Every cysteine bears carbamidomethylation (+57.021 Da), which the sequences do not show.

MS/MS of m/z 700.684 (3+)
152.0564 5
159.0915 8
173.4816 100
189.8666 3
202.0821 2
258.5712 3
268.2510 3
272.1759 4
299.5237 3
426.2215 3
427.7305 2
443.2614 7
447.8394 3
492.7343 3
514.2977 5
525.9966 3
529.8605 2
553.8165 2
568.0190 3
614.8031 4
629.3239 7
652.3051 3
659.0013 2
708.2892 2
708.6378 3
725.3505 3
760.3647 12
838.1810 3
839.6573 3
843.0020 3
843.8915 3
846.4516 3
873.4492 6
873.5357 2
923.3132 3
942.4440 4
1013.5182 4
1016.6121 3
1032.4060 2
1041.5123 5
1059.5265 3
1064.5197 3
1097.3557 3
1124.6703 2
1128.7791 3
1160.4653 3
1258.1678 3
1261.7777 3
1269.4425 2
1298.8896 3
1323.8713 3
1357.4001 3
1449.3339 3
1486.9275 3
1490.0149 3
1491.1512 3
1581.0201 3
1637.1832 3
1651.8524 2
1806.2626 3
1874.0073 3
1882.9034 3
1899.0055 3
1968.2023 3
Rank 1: VRPVEGGSCVWLMDAPAAGK
Match probability: 0.90
Runners-up: none found
Calculated monoisotopic mass: 2099.0292 Da
Matched intensity: 20%
Source protein: Glucosamine/galactosamine-6-phosphate isomerase domain-containing protein (CHLRE_08g370650v5, A0A2K3DH97)
Residues: 306-325
Measured neutral mass: 2099.030 Da
Stretches of unproven order: V1-C9, P16-K20
Fragment annotation:
W immonium 159.09
y5 443.26
y6 514.30
y7 629.32
y8 760.36
y9 873.45
b9 942.44
a10 1013.52
b10 1041.51
y10 1059.53

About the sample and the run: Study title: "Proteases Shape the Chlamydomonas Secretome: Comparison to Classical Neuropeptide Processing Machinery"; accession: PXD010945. In terms of species, the sample is from Chlamydomonas reinhardtii. Sample conditions: material: soluble secretome of mating gametes; extract: SDS-PAGE gel slice, tryptic digest. The protein sample was treated with trypsin for digestion. Run on Orbitrap Fusion, fragmented with HCD.